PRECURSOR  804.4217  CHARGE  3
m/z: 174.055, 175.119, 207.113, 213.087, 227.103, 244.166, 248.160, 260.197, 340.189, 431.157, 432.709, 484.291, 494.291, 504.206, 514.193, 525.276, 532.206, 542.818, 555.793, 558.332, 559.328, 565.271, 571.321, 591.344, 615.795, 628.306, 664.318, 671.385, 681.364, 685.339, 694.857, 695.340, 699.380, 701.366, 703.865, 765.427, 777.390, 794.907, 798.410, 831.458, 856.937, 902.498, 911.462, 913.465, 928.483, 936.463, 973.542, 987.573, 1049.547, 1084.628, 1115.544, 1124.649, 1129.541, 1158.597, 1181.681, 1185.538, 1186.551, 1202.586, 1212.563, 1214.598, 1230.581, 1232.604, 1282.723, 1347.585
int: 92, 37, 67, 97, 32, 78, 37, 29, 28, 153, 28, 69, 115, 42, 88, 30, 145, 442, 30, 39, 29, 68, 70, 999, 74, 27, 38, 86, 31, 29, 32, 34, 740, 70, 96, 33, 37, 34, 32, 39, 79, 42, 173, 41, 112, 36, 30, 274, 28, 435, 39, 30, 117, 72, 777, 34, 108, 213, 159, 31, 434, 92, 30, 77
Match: VREVSQPDW(+31.99)TPPPEVTLSLTK (confidence 40%)
Observed mass: 2410.243 Da
Assignments: y2 +TK = 248.160; y9 = 987.573; y9²⁺ = 494.291; y10 +P = 1084.628; y10²⁺ = 542.818; y11 +P = 1181.681; y11²⁺ = 591.344; y12 +T = 1282.723; y15²⁺ +PDW(+31.99) = 856.937; b4 = 484.291; b5 +S = 571.321; b6 +Q = 699.380; b8 +PD = 911.462; b9 +W(+31.99) = 1129.541; b9²⁺ = 565.271; b10 +T = 1230.581; b10²⁺ = 615.795; b11²⁺ +P = 664.318; b6-H2O = 681.364; b10-H2O = 1212.563; a6 = 671.385; a10 = 1202.586; parent-H2O³⁺ = 798.410; int(PD) = 213.087; int(PE) = 227.103; int(PDW(+31.99)) = 431.157; int(PDW(+31.99)T) = 532.206

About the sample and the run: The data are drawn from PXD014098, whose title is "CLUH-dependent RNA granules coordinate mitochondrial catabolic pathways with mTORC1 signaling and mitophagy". The biological source of the sample is Mus musculus. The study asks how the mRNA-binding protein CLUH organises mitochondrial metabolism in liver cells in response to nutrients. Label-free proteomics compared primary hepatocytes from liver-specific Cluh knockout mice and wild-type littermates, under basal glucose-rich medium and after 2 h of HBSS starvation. Conditions of this sample: material: primary hepatocytes; genotype: liver-specific Cluh knockout. Enzyme used for proteolysis: trypsin. The instrument was Q Exactive, and the fragmentation method was HCD.